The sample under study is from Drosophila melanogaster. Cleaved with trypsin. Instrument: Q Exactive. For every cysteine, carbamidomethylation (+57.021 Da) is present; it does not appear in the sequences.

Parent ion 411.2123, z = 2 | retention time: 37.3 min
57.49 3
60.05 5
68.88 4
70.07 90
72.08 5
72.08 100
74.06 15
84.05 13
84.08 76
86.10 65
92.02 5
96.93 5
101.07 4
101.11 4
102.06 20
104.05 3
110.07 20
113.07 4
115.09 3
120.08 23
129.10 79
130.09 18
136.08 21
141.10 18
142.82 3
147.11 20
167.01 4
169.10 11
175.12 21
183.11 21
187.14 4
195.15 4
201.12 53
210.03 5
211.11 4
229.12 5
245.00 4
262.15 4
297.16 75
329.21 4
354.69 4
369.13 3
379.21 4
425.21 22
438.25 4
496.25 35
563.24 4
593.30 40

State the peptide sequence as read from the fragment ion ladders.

The precursor has m/z 411.2123 and charge 2+, which gives a neutral mass of 820.410 Da.

With water plus a proton (19.018) as the starting point, the y ladder from the C-terminus reads:
y1 175.12: +156.10 = R
y2 262.15: +87.03 = S
y3 425.21: +163.06 = Y
y4 496.25: +71.04 = A
y5 593.30: +97.05 = P
What is left from the last y ion to MH+: 228.12 = a gap consistent with D + L/I, or E + V

That gives (228.12 Da)PAYSR; these steps do not settle the rest.

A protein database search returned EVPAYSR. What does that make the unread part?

228.12 Da is EV, whose residues add up to 228.111.
Peptide mass: 820.408 Da (calculated).

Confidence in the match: 0.98
Fragment assignments:
y1 175.12
y2 262.15
y3 425.21
y4 496.25
y5 593.30
y5^2+ 297.16
b2 229.12
b2-H2O 211.11
a1 102.06
a2 201.12
int. PA-CO 141.10
int. PA 169.10
S immonium 60.05
P immonium 70.07
V immonium 72.08
E-H2O immonium 84.05
Y immonium 136.08